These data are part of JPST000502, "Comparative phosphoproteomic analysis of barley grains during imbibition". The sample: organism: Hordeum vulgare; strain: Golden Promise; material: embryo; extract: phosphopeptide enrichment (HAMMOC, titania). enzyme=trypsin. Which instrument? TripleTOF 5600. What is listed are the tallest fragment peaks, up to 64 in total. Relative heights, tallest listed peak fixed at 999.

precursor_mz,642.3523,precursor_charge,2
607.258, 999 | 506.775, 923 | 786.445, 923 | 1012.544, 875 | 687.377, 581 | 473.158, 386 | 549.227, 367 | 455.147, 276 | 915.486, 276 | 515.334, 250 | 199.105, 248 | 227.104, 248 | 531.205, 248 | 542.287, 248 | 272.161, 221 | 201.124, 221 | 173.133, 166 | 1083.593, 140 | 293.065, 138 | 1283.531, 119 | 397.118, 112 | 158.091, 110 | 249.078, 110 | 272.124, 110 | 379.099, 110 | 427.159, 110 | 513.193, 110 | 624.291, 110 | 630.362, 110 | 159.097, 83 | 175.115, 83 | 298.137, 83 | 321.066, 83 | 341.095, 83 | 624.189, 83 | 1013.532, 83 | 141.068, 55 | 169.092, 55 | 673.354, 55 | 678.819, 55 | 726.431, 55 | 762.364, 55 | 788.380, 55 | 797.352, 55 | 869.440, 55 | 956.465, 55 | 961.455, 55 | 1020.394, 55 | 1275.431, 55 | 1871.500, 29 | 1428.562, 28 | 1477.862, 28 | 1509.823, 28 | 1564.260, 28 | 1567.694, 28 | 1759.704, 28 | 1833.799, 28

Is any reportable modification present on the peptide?
Modifications to report: none.

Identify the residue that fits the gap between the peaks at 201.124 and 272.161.
Measured gap 71.037 versus residue mass 71.037: a match to alanine (A).

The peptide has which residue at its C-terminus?
Arginine (R)

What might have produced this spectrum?
1. SLAPEVGDVLQR | confident, 99%

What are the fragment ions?
175.115 y1
515.334 y4
630.362 y5
687.377 y6
786.445 y7
915.486 y8
1012.544 y9
506.775 y9^2+
1083.593 y10
542.287 y10^2+
201.124 b2
272.161 b3
158.091 y1-NH3
227.104 int. PE
272.124 int. VGD